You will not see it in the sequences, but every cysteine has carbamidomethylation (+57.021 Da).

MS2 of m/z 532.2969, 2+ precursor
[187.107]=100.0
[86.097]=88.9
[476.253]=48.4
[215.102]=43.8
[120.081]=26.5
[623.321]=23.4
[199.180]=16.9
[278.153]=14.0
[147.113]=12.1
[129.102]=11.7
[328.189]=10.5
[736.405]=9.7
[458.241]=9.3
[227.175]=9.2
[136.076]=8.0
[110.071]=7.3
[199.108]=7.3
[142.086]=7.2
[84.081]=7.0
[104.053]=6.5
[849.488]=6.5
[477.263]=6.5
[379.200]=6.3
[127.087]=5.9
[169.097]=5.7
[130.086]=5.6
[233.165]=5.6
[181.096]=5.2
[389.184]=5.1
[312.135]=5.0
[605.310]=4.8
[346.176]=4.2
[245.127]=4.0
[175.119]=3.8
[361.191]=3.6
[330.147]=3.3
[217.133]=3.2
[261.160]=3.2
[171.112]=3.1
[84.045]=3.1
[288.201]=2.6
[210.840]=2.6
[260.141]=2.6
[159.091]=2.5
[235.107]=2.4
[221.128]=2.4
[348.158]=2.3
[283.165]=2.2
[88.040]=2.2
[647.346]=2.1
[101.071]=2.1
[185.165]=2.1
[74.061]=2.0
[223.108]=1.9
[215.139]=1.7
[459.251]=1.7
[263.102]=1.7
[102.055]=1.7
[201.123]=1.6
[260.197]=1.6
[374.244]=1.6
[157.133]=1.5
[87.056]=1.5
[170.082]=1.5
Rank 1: DVLLFPTMK
Probability: 99%
Chemical formula: C50H82N10O13S
Mass error: +0.8 ppm
Matched intensity: 85%
Bonds covered: 7 of 8
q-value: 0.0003
Measured neutral mass: 1062.579 Da
Peak labels:
187.11	a2
86.10	imm L/I
476.25	y4
215.10	b2
120.08	imm F
623.32	y5
199.18	internal LL-CO
278.15	y2
147.11	y1
129.10	y1-H2O
328.19	b3
736.41	y6
458.24	y4-H2O
227.18	internal LL
199.11	internal PT
84.08	imm K-NH3
104.05	imm M
849.49	y7
379.20	y3
130.09	y1-NH3
233.17	internal LF-CO
181.10	internal PT-H2O
312.14	internal PTM-H2O
605.31	y5-H2O
346.18	internal FPT
245.13	internal FP
361.19	y3-H2O
330.15	internal PTM
217.13	internal FP-CO
261.16	internal LF
171.11	internal PT-CO
260.14	y2-H2O
88.04	a1
74.06	imm T
374.24	internal LLF

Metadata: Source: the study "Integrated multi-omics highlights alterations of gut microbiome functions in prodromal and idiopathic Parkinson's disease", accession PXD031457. Sample details: organism: human gut metagenome; material: feces. The sample was digested using trypsin. The experiment used Q Exactive HF as its mass spectrometer.